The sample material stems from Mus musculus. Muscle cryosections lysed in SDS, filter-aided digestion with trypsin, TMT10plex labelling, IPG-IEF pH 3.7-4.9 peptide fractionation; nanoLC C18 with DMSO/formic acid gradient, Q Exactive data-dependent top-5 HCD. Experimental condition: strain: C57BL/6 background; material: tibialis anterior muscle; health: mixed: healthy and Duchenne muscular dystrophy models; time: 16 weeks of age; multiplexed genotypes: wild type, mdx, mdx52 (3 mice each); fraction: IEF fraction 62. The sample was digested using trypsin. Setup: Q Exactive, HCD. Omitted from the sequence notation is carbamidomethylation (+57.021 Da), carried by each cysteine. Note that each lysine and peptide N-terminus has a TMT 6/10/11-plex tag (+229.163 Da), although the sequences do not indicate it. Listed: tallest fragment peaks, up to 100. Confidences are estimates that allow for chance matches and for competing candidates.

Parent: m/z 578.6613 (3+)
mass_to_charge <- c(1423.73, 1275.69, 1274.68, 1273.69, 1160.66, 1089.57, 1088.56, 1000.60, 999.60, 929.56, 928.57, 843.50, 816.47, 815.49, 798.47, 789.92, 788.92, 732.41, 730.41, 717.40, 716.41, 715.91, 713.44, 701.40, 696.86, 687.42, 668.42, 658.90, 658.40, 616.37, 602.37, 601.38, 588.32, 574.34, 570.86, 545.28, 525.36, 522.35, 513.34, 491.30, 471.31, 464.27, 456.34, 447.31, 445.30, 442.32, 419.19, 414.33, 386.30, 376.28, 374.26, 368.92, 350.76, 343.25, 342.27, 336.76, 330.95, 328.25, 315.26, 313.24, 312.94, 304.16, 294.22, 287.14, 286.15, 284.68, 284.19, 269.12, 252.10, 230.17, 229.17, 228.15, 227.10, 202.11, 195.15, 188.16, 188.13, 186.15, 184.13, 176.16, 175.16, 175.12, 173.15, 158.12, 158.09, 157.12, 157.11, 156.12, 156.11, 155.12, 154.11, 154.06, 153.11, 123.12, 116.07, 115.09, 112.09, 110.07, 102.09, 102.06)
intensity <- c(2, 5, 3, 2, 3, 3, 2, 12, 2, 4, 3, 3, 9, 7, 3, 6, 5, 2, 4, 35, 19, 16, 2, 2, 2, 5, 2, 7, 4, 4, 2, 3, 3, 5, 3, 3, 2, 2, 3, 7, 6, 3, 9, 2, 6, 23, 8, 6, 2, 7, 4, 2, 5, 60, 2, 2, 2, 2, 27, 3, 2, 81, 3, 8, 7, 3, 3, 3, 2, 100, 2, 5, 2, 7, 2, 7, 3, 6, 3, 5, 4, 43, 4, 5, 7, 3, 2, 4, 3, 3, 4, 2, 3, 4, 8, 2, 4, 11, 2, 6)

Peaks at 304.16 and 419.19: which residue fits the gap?
The spacing comes out at 115.03. That corresponds to aspartate (D), residue mass 115.03.

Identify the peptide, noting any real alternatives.
IICNLKDDER
Est. probability: 99%

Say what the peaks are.
imm(E) = 102.06; imm(R-17) = 112.09; y1-18 = 157.11; y1-17 = 158.09; y1 = 175.12; intact tag = 230.17; y2-18 = 286.15; y2-17 = 287.14; y2 = 304.16; a1 = 315.26; b1 = 343.25; y3 = 419.19; b2 = 456.34; internal KDD = 588.32; b3 = 616.37; b7^2 = 658.40; b7^2+i = 658.90; internal LKDD = 701.40; b8^2 = 715.91; b8^2+i = 716.41; b4 = 730.41; b5 = 843.50

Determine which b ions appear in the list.
b1, b2, b3, b4, b5, b7 and b8.